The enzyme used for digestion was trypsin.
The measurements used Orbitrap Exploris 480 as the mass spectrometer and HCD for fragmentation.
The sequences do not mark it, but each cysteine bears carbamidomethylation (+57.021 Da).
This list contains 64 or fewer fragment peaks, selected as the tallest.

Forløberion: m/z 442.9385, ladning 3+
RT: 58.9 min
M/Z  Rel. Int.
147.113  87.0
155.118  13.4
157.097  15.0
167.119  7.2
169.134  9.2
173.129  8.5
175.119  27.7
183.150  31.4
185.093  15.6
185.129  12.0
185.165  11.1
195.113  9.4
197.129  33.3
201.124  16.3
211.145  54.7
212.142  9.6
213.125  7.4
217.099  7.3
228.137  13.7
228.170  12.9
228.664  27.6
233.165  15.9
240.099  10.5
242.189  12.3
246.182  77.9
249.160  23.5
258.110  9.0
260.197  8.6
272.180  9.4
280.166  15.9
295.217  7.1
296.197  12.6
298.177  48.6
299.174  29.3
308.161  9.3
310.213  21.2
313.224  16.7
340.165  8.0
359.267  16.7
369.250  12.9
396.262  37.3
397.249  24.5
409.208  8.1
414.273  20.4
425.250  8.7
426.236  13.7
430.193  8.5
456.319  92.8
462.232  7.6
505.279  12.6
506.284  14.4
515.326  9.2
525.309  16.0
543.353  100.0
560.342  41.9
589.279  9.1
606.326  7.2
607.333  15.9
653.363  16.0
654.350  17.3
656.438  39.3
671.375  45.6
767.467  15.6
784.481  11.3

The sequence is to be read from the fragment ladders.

The 3+ precursor at m/z 442.9385 corresponds to a neutral mass of 1325.794 Da.

The y-ion series, read from the C-terminus, with a start of 19.018 (water plus a proton):
y1 147.113: +128.095 = K
y2 246.182: +99.069 = V
y3 359.267: +113.085 = L/I
y4 456.319: +97.052 = P
y5 543.353: +87.034 = S
y6 656.438: +113.085 = L/I
Step from the final y ion to the whole peptide (MH+): 670.36 = an unresolved gap

b series, N-terminal residue first, counted from a proton (1.007):
b2 242.189: +241.182 = maybe K + L/I; order not shown
b3 313.224: +71.035 = A
b4 414.273: +101.049 = T
b6 671.375: +257.102 = maybe A + W, or C(+57.02) + P, or E + Q; order not shown

Partial sequence: [gap 241.182]AT[gap 257.102]LSPLVK. Any L could be I.

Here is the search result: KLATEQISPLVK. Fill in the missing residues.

- KL: calculated 241.179, observed 241.182
- EQ: calculated 257.101, observed 257.102
Its calculated mass is 1325.792 Da, and the precursor gives 1325.794.

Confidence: 0.99
Annotation:
- 147.113: y1+
- 157.097: SP-CO internal
- 173.129: IS-CO internal
- 183.150: PL-CO internal
- 185.093: SP internal
- 185.129: LA internal
- 201.124: IS internal
- 211.145: PL internal
- 228.170: y2-H2O+
- 228.664: y4++
- 240.099: EQ-H2O internal
- 242.189: b2+
- 246.182: y2+
- 258.110: EQ internal
- 272.180: y5++
- 280.166: ISP-H2O internal
- 295.217: b3-H2O+
- 296.197: b3-NH3+
- 298.177: ISP internal
- 310.213: PLV internal
- 313.224: b3+
- 359.267: y3+
- 396.262: b4-H2O+
- 397.249: b4-NH3+
- 414.273: b4+
- 426.236: QISP internal
- 430.193: ATEQ internal
- 456.319: y4+
- 525.309: b5-H2O+
- 543.353: y5+
- 653.363: b6-H2O+
- 654.350: b6-NH3+
- 656.438: y6+
- 671.375: b6+
- 767.467: y7-NH3+